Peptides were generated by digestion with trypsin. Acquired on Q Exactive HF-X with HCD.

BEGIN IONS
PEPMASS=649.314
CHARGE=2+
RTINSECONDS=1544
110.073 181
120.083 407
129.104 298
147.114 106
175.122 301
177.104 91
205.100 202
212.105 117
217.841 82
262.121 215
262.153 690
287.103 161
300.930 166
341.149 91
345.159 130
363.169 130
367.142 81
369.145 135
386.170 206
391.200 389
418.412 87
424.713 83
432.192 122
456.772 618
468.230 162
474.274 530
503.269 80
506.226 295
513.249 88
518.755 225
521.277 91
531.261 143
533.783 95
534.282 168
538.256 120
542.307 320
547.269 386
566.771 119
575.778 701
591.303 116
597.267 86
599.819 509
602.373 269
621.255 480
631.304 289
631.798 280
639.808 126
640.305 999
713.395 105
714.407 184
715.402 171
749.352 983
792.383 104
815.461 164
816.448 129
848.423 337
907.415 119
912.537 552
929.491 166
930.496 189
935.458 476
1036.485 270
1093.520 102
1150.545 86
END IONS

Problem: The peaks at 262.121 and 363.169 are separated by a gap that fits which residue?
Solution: With a residue mass of 101.048, threonine (T) matches the gap of 101.048.

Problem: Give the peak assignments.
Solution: [(640.31, "p-H2O(2+)"), (749.35, "y(6)"), (575.78, "y(11)(2+)"), (262.15, "y(2)"), (621.26, "y(5)"), (935.46, "y(8)"), (120.08, "imm. F"), (391.20, "y(3)"), (547.27, "y(10)(2+)"), (848.42, "y(7)"), (175.12, "y(1)"), (506.23, "y(4)"), (1036.49, "y(9)"), (518.76, "y(9)(2+)"), (262.12, "b(3)"), (205.10, "b(2)"), (468.23, "y(8)(2+)"), (531.26, "b(6)-H2O"), (345.16, "b(4)-H2O"), (363.17, "b(4)"), (432.19, "b(5)-H2O"), (538.26, "y(10)-H2O(2+)"), (907.42, "b(9)"), (566.77, "y(11)-H2O(2+)"), (1093.52, "y(10)"), (177.10, "a(2)"), (1150.55, "y(11)"), (424.71, "y(7)(2+)")]

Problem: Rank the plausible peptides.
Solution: {"FGGTSVKDDESR": 0.99}

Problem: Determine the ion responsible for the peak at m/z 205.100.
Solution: Peak at m/z 205.100, assigned b(2): the first 2 residues (FG), charge 1+.